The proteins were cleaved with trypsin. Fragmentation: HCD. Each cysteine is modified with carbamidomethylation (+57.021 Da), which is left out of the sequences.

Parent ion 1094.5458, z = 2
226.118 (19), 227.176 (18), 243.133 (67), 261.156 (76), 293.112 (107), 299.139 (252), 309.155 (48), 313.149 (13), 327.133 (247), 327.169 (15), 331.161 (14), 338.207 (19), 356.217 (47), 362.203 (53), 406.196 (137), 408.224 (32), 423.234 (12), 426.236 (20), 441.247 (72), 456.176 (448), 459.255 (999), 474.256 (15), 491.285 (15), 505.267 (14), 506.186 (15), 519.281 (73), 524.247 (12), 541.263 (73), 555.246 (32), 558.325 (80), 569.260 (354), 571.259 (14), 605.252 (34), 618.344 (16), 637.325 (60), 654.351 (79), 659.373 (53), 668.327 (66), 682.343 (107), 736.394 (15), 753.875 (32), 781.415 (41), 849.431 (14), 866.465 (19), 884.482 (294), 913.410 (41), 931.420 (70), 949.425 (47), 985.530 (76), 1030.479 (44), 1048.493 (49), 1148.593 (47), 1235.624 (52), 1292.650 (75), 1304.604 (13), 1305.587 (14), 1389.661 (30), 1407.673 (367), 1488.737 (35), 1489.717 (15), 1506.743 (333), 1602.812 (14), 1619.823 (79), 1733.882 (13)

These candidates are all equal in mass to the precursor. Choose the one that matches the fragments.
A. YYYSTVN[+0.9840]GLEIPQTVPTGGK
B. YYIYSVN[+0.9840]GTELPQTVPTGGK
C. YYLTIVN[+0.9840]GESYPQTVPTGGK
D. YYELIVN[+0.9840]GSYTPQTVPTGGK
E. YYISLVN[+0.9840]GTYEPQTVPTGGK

D
Matched b and y fragment ions: 8 for A, 8 for B, 10 for C, 20 for D and 8 for E.

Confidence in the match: 99%
Fragment annotation: 226.118 -> PQ internal; 227.176 -> LI internal; 243.133 -> EL internal; 261.156 -> y_3; 293.112 -> YE internal; 299.139 -> a_2; 313.149 -> PTGG internal; 327.133 -> b_2; 338.207 -> ELI-H2O internal; 356.217 -> ELI internal; 362.203 -> y_4; 406.196 -> YEL internal; 426.236 -> PQTV internal; 441.247 -> y_5-H2O; 456.176 -> b_3; 459.255 -> y_5; 519.281 -> YELI internal; 541.263 -> a_4; 558.325 -> y_6; 569.260 -> b_4; 654.351 -> a_5; 659.373 -> y_7; 682.343 -> b_5; 753.875 -> y_15²⁺; 781.415 -> b_6; 866.465 -> y_9-H2O; 884.482 -> y_9; 985.530 -> y_10; 1148.593 -> y_11; 1235.624 -> y_12; 1292.650 -> y_13; 1304.604 -> b_11; 1389.661 -> y_14-H2O; 1407.673 -> y_14; 1488.737 -> y_15-H2O; 1489.717 -> y_15-NH3; 1506.743 -> y_15; 1602.812 -> y_16-NH3; 1619.823 -> y_16